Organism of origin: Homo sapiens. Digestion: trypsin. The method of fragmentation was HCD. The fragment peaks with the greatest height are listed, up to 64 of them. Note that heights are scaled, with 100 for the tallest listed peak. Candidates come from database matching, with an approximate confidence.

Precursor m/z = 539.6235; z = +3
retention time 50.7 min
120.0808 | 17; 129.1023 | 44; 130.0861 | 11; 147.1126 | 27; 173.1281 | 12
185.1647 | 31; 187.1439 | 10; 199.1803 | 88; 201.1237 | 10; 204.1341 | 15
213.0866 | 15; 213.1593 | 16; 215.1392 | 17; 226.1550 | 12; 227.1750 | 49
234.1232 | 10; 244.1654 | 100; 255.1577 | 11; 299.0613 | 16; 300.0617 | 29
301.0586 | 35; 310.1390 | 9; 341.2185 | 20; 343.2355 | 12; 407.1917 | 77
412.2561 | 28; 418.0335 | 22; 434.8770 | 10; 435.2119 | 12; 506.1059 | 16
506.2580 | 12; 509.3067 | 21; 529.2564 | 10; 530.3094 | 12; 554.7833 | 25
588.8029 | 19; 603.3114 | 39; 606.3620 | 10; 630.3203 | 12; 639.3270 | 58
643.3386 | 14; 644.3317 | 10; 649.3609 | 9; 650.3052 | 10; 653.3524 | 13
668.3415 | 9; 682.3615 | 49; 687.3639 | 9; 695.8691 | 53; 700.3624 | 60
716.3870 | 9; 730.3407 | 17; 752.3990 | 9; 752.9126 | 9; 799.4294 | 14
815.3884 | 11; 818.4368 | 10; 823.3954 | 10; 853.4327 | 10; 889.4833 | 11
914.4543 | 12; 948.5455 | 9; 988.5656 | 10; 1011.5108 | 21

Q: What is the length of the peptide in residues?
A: The peptide is 16 residues long.

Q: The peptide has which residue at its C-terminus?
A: Lysine, written K.

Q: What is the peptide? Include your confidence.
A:
* VLQAPPPDVGNGEVPK, probable

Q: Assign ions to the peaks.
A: y2 (244.1654), int. PPPD (407.1917), y7 (700.3624), y1-18 (129.1023), y12^2 (603.3114), a2 (185.1647), b4 (412.2561), y1 (147.1126), y11^2 (554.7833), b5 (509.3067), y10 (1011.5108), b3 (341.2185), b2 (213.1593), y8 (799.4294), y6 (643.3386), y9 (914.4543), y10^2 (506.2580), y3 (343.2355), y2-18 (226.1550), y13-17^2 (630.3203), y1-17 (130.0861), b8 (818.4368), b6 (606.3620), int. PPD (310.1390)

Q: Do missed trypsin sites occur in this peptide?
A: Missed sites: 0.

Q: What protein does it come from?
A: Remodeling and spacing factor 1 (RSF1, Q96T23), residues 50 to 65.